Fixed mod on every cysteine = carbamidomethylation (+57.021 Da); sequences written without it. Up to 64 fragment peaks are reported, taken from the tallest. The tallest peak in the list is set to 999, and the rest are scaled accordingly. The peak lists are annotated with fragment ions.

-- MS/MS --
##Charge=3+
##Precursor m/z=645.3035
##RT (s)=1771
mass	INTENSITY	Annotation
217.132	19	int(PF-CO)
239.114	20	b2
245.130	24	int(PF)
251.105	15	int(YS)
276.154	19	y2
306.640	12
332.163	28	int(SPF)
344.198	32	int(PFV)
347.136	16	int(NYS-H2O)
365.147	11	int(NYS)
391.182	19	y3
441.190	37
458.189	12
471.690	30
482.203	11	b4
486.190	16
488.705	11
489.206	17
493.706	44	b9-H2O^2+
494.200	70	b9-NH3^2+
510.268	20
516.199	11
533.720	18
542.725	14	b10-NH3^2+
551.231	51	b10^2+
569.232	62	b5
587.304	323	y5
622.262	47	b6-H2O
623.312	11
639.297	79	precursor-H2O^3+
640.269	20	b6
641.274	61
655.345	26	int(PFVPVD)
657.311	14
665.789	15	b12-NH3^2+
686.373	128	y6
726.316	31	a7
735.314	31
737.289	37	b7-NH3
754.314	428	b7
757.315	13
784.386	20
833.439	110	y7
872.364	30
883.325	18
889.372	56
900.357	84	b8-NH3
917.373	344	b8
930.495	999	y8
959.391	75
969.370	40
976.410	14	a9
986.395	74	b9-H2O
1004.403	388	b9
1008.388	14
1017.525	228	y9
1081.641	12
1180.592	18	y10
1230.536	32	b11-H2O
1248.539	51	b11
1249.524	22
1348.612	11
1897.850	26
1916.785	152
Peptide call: THENSANYSPFVPVDEK, probability 0.99
Explained intensity: 83% | Backbone bonds with an ion: 12 of 16 | Precursor neutral mass: 1932.889 Da

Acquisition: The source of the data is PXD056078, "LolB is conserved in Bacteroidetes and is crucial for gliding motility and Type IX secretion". The sample analysed here came from Flavobacterium johnsoniae. The proteins had been digested by trypsin. MS used: timsTOF Pro.